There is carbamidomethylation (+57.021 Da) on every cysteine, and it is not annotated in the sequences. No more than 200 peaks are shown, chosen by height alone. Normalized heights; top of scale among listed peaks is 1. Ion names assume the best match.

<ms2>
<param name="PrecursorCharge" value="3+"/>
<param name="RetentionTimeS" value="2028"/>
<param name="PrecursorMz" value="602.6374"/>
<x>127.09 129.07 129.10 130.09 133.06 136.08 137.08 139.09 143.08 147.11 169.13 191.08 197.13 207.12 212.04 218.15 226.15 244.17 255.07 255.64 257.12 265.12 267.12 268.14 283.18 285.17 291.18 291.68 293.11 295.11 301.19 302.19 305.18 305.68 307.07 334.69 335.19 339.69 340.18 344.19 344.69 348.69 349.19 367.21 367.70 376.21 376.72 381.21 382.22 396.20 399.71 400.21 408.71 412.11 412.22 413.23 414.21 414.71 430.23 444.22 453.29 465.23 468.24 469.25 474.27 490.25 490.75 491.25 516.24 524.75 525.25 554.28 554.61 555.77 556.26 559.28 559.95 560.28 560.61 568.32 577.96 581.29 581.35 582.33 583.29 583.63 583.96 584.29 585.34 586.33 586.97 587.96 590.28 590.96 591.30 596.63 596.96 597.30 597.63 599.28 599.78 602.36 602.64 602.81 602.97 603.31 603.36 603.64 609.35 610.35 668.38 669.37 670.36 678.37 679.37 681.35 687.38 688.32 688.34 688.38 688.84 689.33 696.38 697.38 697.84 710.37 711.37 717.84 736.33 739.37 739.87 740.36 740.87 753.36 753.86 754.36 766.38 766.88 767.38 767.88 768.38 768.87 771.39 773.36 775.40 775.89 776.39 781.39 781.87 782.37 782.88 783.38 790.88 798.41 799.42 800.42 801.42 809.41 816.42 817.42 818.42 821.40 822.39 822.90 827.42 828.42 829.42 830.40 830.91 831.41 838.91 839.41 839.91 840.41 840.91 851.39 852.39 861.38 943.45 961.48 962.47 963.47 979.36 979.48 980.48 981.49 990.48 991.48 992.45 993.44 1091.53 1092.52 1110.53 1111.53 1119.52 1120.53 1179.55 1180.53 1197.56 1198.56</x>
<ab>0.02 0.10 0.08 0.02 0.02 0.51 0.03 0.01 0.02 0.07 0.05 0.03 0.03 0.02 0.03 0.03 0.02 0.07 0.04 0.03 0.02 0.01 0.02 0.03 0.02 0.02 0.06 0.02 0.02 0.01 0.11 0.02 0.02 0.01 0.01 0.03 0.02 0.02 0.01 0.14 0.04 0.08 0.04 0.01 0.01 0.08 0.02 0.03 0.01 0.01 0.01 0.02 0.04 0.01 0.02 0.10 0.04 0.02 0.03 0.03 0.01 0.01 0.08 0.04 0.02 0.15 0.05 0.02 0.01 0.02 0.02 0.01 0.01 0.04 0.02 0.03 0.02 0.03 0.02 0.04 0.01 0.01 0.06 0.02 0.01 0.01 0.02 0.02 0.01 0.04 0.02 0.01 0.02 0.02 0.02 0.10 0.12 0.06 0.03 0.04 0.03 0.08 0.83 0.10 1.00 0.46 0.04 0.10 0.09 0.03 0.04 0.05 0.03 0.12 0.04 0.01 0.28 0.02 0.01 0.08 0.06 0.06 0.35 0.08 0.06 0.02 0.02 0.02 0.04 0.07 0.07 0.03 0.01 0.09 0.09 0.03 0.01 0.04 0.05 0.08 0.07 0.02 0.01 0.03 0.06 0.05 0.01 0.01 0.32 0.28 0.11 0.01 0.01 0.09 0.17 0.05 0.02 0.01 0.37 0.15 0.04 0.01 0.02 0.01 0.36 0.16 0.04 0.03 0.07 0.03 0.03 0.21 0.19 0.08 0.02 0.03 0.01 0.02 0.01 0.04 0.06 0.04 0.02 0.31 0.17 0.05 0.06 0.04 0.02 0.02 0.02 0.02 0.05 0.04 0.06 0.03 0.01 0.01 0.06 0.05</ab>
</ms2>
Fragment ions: y_1 +K 147.11, y_2 +P 244.17, y_3 +G 301.19, y_4 +E 430.23, y_5 +R 586.33, y_6 +T 687.38, y_6^2 344.19, y_7 +E 816.42, y_7^2 408.71, y_8 +Y 979.48, y_8^2 490.25, y_9 +M 1110.53, y_9^2 555.77, y_10 +S 1197.56, y_10^2 599.28, y_13^2 +RPV 775.40, y_14^3 +Q 559.95, y_15^3 +A 583.63, b_2 +GA 129.07, b_3 +Q 257.12, b_4 +R 413.23, b_4^2 207.12, b_5^2 +P 255.64, b_6 +V 609.35, b_6^2 305.18, b_7 +S 696.38, b_7^2 348.69, b_8 +M 827.42, b_8^2 414.21, b_9 +Y 990.48, b_10 +E 1119.52, b_12^2 +TR 688.84, b_13^2 +E 753.36, b_14^2 +G 781.87, b_15^2 +P 830.40, y_1-18 129.10, y_1-17 130.09, y_2-18 226.15, y_3-18 283.18, y_4-18 412.22, y_5-18 568.32, y_6-18 669.37, y_6-17 670.36, y_6-18^2 335.19, y_7-18 798.41, y_7-18^2 399.71, y_8-18 961.48, y_10-18 1179.55, y_10-17 1180.53, y_10-18^2 590.28, y_12-18^2 688.34, y_13-18^2 766.38, y_13-17^2 766.88, y_14-17^2 830.91, b_4-17 396.20, b_7-18 678.37, b_7-18^2 339.69, b_8-18 809.41, b_14-17^2 773.36, a_6 581.35, a_7 668.38, a_8 799.42, a_10 1091.53, p-18^3 596.63, p-17^3 596.96, p^3 602.64, internal-PV-28 169.13, internal-PV 197.13, internal-YE-28 265.12, internal-MY-28 267.12, internal-QR 285.17, internal-YE 293.11, internal-MY 295.11, internal-QRP 382.22, internal-TREG 444.22, internal-ETRE 516.24, immonium Y 136.08, immonium Y M+1 137.08, y_3 M+1 302.19, b_6^2 M+1 305.68, y_6^2 M+1 344.69, b_7^2 M+1 349.19, b_8^2 M+1 414.71, y_8^2 M+1 490.75, y_8^2 M+2 491.25, y_9^2 M+1 556.26, y_15^3 M+1 583.96, y_15^3 M+2 584.29, p-17^3 M+1 597.30, p-17^3 M+2 597.63, y_10^2 M+1 599.78, p^3 M+1 602.97, p^3 M+2 603.31, p^3 M+3 603.64, b_6 M+1 610.35, b_7-18 M+1 679.37, y_6 M+1 688.38, b_12^2 M+1 689.33, b_7 M+1 697.38, b_13^2 M+1 753.86, b_13^2 M+2 754.36, y_13-17^2 M+1 767.38, y_13-17^2 M+2 767.88, y_13-17^2 M+3 768.38, b_14^2 M+1 782.37, b_14^2 M+2 782.88, b_14^2 M+3 783.38, a_8 M+1 800.42, a_8 M+2 801.42, y_7 M+1 817.42, y_7 M+2 818.42, b_8 M+1 828.42, b_8 M+2 829.42, y_14-17^2 M+1 831.41, y_8 M+1 980.48, y_8 M+2 981.49, b_9 M+1 991.48, y_9 M+1 1111.53, b_10 M+1 1120.53, y_10 M+1 1198.56
Candidate sequences:
  GAQRPVSMYETREGPK	almost certain
Mods: none | Source protein: ARF GTPase-activating protein GIT2 (LOC113504452, A0A7E5WQB4) | Taxon: Trichoplusia ni | Observed mass: 1804.890 Da

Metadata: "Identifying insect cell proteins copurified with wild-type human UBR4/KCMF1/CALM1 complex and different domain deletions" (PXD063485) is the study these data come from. The sample analysed here came from Trichoplusia ni. The sample: strain: High Five cells; material: purified recombinant human UBR4/KCMF1/CALM1 complex with copurified insect proteins; extract: HisTrap affinity and size-exclusion purification. Proteolysis was carried out with trypsin. MS2 spectra: HCD, acquired on Orbitrap Exploris 480.